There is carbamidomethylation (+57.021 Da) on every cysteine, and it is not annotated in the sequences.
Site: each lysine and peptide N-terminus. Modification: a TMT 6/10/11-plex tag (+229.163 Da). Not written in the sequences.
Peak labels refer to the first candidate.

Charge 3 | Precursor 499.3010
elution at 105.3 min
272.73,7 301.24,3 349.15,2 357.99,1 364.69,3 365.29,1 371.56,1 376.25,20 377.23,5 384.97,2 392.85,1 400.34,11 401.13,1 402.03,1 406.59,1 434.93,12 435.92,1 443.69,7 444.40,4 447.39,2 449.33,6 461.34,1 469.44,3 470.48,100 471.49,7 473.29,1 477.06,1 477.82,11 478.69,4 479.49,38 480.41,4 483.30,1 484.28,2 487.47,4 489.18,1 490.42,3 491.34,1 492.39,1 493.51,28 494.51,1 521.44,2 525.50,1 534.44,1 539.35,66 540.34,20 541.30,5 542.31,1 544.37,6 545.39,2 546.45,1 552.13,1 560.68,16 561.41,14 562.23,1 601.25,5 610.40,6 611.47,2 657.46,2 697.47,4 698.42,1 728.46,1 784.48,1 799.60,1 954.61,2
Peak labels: b6++ 364.69, y1+ 376.25, y1+ iso1 377.23, b7++ 400.34, b8-H2O++ 434.93, b8++ 443.69, b9++ 479.49, prec-H2O+++ 493.51, y2+ 539.35, b10++ or y9-H2O++ 560.68, y3+ 610.40, y3+ iso1 611.47, y4+ 697.47, y4+ iso1 698.42
Candidates: {"GALSVAASAYK": "99%"}
Modifications: only the fixed ones; Chemical formula: C62[13C]8H116N14[15N]2O19; Calculated monoisotopic mass: 1494.8812 Da; Precursor error: -0.0 ppm; Share of listed intensity explained: 46%; Bonds covered: 5 of 10; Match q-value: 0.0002; Protein match: Next to BRCA1 gene 1 protein (NBR1, Q14596); Taxon: Homo sapiens

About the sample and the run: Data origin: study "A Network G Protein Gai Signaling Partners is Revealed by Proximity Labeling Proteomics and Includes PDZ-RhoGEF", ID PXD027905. Organism(s): Homo sapiens. Proteolysis was carried out with trypsin. Spectra from Orbitrap Fusion, fragmentation method CID. Fragment tolerance: 0.5 m/z.